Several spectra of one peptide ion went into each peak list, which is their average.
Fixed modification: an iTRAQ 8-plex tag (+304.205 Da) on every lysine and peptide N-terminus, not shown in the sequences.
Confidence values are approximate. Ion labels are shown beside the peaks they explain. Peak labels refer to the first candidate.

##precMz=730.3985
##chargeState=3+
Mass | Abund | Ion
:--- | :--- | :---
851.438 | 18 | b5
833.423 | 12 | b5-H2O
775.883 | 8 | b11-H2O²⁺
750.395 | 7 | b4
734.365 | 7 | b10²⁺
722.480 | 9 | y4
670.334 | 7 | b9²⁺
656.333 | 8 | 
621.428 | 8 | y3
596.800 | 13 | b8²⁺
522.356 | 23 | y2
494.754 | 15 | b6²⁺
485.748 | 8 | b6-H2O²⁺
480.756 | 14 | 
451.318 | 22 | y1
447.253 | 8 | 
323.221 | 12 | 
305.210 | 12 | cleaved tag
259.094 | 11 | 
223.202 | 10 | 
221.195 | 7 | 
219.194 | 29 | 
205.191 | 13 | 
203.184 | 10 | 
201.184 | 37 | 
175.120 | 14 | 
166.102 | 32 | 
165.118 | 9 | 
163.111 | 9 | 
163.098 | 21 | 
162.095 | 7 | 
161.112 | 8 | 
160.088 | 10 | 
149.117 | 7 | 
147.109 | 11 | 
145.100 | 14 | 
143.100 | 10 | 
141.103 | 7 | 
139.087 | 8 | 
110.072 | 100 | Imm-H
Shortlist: {"SQETTHFGFQTVAK": "near certain"}
Modified residues: only the fixed ones | Formula: C84[13C]14H153N25[15N]2O29 | Monoisotopic mass: 2188.1738 Da | Share of listed intensity explained: 45% | Backbone bonds with an ion: 9 of 13 | Source protein: Ubiquinone/menaquinone biosynthesis C-methyltransferase UbiE (ubiE, P0A887) | Position in protein: 5-18 | Taxon: Escherichia coli | Stretches of unproven order: S1-T4, F7-G8

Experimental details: Source organism: Escherichia coli. Precursor fragmentation: HCD.